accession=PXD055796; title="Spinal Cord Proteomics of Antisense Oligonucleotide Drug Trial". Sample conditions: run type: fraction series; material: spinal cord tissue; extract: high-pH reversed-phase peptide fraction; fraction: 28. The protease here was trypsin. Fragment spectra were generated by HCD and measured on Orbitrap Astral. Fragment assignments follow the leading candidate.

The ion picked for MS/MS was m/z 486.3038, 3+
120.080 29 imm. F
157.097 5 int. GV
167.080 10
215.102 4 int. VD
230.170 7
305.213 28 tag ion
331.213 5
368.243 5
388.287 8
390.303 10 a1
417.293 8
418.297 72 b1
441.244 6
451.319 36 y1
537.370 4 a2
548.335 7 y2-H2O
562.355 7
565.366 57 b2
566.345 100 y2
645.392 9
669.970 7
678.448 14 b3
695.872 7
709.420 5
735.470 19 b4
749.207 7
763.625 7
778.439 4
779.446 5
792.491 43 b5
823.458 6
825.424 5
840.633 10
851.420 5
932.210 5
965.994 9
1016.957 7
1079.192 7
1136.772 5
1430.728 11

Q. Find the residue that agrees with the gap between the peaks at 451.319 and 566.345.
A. Between the peaks lies a gap of 115.026, matching aspartate (D), for which the residue mass is 115.027.

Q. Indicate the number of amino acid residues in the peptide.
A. A total of 8 residues.

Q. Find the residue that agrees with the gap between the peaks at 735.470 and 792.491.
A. The two peaks differ by 57.021; this matches glycine (G), residue mass 57.021.

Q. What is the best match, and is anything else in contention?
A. (tmtpro)-IFLGGVDK(tmtpro) (firm)

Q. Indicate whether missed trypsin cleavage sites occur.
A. Missed sites: 0.

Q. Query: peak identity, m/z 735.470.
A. That's b4 at m/z 735.470, in other words the first 4 residues (IFLG), charge 1+.

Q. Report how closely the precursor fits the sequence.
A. From the calculated m/z, 486.3055, an error of -3.5 ppm follows.